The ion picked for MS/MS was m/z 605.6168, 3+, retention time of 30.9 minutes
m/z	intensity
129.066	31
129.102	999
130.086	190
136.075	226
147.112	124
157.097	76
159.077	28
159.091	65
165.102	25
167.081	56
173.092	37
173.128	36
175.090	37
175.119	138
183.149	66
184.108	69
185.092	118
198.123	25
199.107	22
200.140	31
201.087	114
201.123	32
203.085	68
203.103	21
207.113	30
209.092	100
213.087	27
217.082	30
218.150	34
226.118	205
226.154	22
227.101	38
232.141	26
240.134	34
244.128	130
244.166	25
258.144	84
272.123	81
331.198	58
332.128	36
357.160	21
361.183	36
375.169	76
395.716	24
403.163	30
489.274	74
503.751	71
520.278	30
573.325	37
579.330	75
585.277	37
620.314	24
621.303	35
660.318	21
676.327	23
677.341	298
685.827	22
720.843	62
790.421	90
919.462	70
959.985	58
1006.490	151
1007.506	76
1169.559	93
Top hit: DKMAEAYSEIGMKGER
How sure: firm, 99%
Runners-up: n/a
PTMs: none; Formula: C75H123N21O27S2; Monoisotopic mass: 1813.8339 Da; Explained intensity: 40%; Protein's organism: Homo sapiens; Measured neutral mass: 1813.829 Da; Order not shown by the fragments: D1-K2, A4-A6, G14-E15
Ions assigned: 136.075 [imm. Y], 175.119 [y1], 226.118 [b2-H2O], 227.101 [b2-NH3], 244.128 [b2], 272.123 [AEA internal], 332.128 [MAE internal], 357.160 [b3-H2O], 361.183 [y3], 375.169 [b3], 395.716 [y7^2+], 403.163 [MAEA internal], 489.274 [y4], 503.751 [y9^2+], 585.277 [y10^2+], 620.314 [y5], 660.318 [y6-NH3], 676.327 [y12-H2O^2+], 677.341 [y6], 720.843 [y13^2+], 790.421 [y7], 919.462 [y8], 1006.490 [y9], 1169.559 [y10]

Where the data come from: Organism of origin: Homo sapiens. Experimental condition: clinical group: rheumatoid arthritis; material: CD4+ T cells; treatment: tocilizumab; time: 4 months; method: LC-MS/MS Q Exactive. The protein sample was treated with trypsin for digestion. Fragmentation technique: HCD.